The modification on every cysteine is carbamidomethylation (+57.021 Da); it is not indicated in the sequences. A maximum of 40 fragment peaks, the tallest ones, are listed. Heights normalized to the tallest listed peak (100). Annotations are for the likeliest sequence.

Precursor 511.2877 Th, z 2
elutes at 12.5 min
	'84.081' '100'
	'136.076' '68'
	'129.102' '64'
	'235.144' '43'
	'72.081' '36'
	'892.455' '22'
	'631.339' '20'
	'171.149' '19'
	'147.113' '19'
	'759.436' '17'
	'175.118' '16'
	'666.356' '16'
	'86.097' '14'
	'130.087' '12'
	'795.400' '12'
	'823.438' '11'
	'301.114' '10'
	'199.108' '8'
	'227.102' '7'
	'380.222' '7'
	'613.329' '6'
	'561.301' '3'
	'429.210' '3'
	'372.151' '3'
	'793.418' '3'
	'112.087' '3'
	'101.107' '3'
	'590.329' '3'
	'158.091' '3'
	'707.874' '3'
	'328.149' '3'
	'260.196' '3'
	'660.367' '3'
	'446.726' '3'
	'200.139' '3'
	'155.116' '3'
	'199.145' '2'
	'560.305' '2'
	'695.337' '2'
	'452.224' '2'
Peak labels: y1 = 147.113, y2 = 260.196, y5 = 560.305, y6 = 631.339, y7 = 759.436, y7^2 = 380.222, y1-18 = 129.102, y1-17 = 130.087, y6-18 = 613.329, a2 = 235.144, int. KA = 200.139, int. AND = 301.114, int. ANDA = 372.151, int. KAND = 429.210, imm(V) = 72.081, imm(K-17) = 84.081, imm(L/I) = 86.097, imm(K) = 101.107, imm(Y) = 136.076
Ranking: {"YVKANDALK": "firm"}
PTMs: none; Calculated mass: 1020.5604 Da; Error: +0.4 ppm; Explained intensity: 75%; Bond coverage: 5 of 8; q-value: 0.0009; Measured neutral mass: 1020.561 Da; Stretches of unproven order: Y1-V2, N5-A7

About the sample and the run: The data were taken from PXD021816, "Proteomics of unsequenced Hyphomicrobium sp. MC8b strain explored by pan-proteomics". Species sampled: Hyphomicrobium sp. MC8b. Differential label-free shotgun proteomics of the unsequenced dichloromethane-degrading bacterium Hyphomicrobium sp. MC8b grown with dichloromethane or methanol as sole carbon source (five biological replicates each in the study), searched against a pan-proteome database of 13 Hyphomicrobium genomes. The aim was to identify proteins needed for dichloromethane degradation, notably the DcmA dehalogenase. The sample: strain: MC8b; material: cells; medium: mineral minimal medium; time: exponential phase; genome: PRJEB40967. Enzymatic digestion was performed using trypsin. MS used: Q Exactive HF.